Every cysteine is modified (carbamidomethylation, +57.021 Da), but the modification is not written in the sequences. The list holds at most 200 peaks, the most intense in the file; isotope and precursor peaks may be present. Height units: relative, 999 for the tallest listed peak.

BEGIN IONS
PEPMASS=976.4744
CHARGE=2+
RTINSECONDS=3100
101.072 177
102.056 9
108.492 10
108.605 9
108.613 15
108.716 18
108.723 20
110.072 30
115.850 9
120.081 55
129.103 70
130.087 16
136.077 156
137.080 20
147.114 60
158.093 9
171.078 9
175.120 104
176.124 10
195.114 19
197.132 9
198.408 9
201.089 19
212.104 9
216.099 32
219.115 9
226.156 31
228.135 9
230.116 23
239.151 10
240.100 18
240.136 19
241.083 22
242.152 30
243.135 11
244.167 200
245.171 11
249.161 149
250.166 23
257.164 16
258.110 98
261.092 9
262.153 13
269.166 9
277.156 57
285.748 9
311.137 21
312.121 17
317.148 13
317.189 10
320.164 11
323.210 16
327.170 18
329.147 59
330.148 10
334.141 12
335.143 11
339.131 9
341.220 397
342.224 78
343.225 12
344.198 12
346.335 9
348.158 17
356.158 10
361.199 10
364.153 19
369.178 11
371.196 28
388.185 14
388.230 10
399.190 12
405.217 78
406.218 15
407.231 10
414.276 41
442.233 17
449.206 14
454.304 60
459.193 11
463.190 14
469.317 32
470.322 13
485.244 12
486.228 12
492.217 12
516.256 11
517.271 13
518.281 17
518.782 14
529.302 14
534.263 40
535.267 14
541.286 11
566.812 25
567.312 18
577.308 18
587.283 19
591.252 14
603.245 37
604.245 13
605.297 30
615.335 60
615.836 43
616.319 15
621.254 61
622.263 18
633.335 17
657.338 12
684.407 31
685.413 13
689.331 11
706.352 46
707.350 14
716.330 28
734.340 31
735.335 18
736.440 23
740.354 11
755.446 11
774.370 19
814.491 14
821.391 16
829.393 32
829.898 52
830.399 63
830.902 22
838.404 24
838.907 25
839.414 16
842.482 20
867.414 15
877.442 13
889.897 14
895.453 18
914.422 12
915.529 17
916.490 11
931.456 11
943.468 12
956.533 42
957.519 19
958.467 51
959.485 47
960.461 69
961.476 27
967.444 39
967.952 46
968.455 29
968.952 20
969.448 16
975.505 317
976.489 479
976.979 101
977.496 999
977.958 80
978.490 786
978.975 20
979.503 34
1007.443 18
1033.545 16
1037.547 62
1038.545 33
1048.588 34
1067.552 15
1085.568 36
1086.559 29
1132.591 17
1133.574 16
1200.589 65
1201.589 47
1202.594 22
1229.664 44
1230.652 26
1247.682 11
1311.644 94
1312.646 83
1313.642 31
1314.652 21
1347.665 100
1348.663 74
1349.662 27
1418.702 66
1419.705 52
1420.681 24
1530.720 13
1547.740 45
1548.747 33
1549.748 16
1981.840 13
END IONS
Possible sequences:
- YLQEAFDENSASQKPPK - 99%
PTMs: none
Monoisotopic mass: 1950.9323 Da
Explained intensity: 38%
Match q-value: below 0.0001
Species: Candida albicans
Peaks accounted for: 101.072 (Q immonium) | 102.056 (E immonium) | 120.081 (F immonium) | 129.103 (y1-H2O+) | 130.087 (y1-NH3+) | 136.077 (Y immonium) | 137.080 (Y immonium M+1) | 147.114 (y1+) | 195.114 (internal-PP) | 201.089 (internal-EA) | 216.099 (internal-SQ) | 219.115 (internal-AF) | 226.156 (y2-H2O+) | 230.116 (internal-QE-CO) | 240.100 (internal-QE-H2O) | 242.152 (internal-LQ) | 244.167 (y2+) | 245.171 (y2+ M+1) | 249.161 (a2+) | 250.166 (a2+ M+1) | 257.164 (internal-QK) | 258.110 (internal-QE) | 277.156 (b2+) | 311.137 (internal-QEA-H2O) | 323.210 (y3-H2O+) | 329.147 (internal-QEA) | 330.148 (internal-EAF-H2O) | 334.141 (internal-AFD) | 341.220 (y3+) | 342.224 (y3+ M+1) | 343.225 (y3+ M+2) | 344.198 (internal-SQK) | 348.158 (internal-EAF) | 371.196 (internal-LQE) | 388.185 (b3-NH3+) | 405.217 (b3+) | 406.218 (b3+ M+1) | 442.233 (internal-LQEA) | 469.317 (y4+) | 470.322 (y4+ M+1) | 516.256 (b4-H2O+) | 534.263 (b4+) | 535.267 (b4+ M+1) | 587.283 (b5-H2O+) | 605.297 (b5+) | 684.407 (y6+) | 685.413 (y6+ M+1) | 755.446 (y7+) | 774.370 (y14++) | 829.393 (y15-H2O++) | 829.898 (y15-NH3++) | 830.399 (y15-NH3++ M+1) | 830.902 (y15-NH3++ M+2) | 838.404 (y15++) | 838.907 (y15++ M+1) | 839.414 (y15++ M+2) | 842.482 (y8+) | 956.533 (y9+) | 1067.552 (y10-H2O+) | 1085.568 (y10+) | 1200.589 (y11+) | 1201.589 (y11+ M+1) | 1202.594 (y11+ M+2) | 1347.665 (y12+) | 1348.663 (y12+ M+1) | 1349.662 (y12+ M+2) | 1418.702 (y13+) | 1419.705 (y13+ M+1) | 1530.720 (y14-NH3+) | 1547.740 (y14+) | 1548.747 (y14+ M+1) | 1549.748 (y14+ M+2)

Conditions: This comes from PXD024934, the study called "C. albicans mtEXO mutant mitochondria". The biological material was derived from Candida albicans. Experimental condition: material: isolated mitochondria; extract: FASP trypsin digest. Protein cleavage by trypsin. Setup: LTQ Orbitrap Elite, HCD.